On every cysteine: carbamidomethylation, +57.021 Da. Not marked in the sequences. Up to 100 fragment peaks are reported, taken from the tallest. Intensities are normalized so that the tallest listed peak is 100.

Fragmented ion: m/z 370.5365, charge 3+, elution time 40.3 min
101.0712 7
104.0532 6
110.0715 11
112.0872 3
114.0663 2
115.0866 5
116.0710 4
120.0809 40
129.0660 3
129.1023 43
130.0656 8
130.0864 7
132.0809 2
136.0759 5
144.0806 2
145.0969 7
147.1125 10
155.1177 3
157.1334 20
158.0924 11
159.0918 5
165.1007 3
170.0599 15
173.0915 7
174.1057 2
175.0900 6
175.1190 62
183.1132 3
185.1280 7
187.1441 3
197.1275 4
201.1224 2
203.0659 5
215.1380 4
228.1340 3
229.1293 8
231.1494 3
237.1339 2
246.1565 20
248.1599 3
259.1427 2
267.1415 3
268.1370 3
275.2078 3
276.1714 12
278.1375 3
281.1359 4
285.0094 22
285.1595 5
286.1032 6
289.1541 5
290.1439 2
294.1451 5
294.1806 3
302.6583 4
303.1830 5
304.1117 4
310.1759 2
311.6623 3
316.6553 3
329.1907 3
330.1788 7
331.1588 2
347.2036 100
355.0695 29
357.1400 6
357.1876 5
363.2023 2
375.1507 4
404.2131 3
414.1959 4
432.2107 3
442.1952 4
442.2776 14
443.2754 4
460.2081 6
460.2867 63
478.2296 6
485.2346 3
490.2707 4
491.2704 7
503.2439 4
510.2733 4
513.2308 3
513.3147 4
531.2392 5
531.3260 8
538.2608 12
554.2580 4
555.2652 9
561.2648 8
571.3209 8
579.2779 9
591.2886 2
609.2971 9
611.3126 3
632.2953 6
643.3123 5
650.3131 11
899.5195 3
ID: FKSDTALTAR
Posterior probability: 98%
Calculated mass: 1108.5877 Da; Mass error: -0.0 ppm; Cleavages seen: 8 of 9; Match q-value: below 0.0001; Taxon: Mus musculus; Neutral mass: 1108.588 Da; Stretches of unproven order: F1-K2
Peak assignments:
| m/z | ion |
|---|---|
| 175.1190 | y1 |
| 246.1565 | y2 |
| 347.2036 | y3 |
| 174.1057 | y3²⁺ |
| 460.2867 | y4 |
| 531.3260 | y5 |
| 276.1714 | b2 |
| 363.2023 | b3 |
| 478.2296 | b4 |
| 579.2779 | b5 |
| 290.1439 | b5²⁺ |
| 650.3131 | b6 |
| 158.0924 | y1-NH3 |
| 229.1293 | y2-NH3 |
| 329.1907 | y3-H2O |
| 330.1788 | y3-NH3 |
| 165.1007 | y3-H2O²⁺ |
| 442.2776 | y4-H2O |
| 513.3147 | y5-H2O |
| 259.1427 | b2-NH3 |
| 561.2648 | b5-H2O |
| 281.1359 | b5-H2O²⁺ |
| 316.6553 | b6-H2O²⁺ |
| 145.0969 | internal TA-CO |
| 157.1334 | internal AL-CO |
| 173.0915 | internal TA |
| 185.1280 | internal AL |
| 187.1441 | internal LT-CO |
| 197.1275 | internal LT-H2O |
| 203.0659 | internal SD |
| 215.1380 | internal LT |
| 286.1032 | internal SDT-H2O |
| 304.1117 | internal SDT |
| 331.1588 | internal KSD |
| 375.1507 | internal SDTA |
| 432.2107 | internal KSDT |
| 112.0872 | Imm-R-NH3 |
| 120.0809 | Imm-F |

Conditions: The biological source of the sample is Mus musculus. Sample conditions: genotype: wild type; material: kidney; extract: integral membrane fraction (carbonate-extracted); time: adult. Digested with trypsin.